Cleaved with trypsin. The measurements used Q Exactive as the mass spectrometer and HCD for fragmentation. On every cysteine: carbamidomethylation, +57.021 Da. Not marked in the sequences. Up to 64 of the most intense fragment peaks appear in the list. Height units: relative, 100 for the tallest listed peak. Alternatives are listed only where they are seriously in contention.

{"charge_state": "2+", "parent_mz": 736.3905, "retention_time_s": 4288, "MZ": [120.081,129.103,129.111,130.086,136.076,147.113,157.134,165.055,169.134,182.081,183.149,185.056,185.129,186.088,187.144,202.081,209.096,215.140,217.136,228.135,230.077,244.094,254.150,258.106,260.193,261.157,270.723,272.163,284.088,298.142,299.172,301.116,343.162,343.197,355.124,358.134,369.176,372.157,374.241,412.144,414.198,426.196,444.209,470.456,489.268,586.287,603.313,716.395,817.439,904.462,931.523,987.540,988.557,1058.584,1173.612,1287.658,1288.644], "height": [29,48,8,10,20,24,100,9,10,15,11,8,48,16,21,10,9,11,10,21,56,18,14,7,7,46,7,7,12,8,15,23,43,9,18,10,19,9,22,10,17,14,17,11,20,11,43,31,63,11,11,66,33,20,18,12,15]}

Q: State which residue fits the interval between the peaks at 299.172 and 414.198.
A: The residue mass of aspartate (D) is 115.027, which matches the gap of 115.026.

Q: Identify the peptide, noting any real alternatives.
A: ALNDAGLTINDINK 99%

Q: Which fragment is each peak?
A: 129.103 = y_1-H2O; 130.086 = y_1-NH3; 147.113 = y_1; 157.134 = a_2; 185.129 = b_2; 187.144 = internal-LT-CO; 202.081 = internal-ND-CO; 215.140 = internal-LT; 228.135 = internal-LN; 230.077 = internal-ND; 244.094 = internal-DAG; 254.150 = internal-GLT-H2O; 261.157 = y_2; 272.163 = internal-GLT; 299.172 = b_3; 301.116 = internal-NDA; 343.162 = internal-LND; 343.197 = internal-AGLT; 358.134 = internal-NDAG; 374.241 = y_3; 414.198 = b_4; 444.209 = internal-TIND; 489.268 = y_4; 586.287 = y_5-NH3; 603.313 = y_5; 716.395 = y_6; 817.439 = y_7; 987.540 = y_9; 1058.584 = y_10; 1173.612 = y_11; 1287.658 = y_12

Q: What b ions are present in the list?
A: b2, b3 and b4.

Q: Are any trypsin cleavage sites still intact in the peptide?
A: Missed cleavages: none.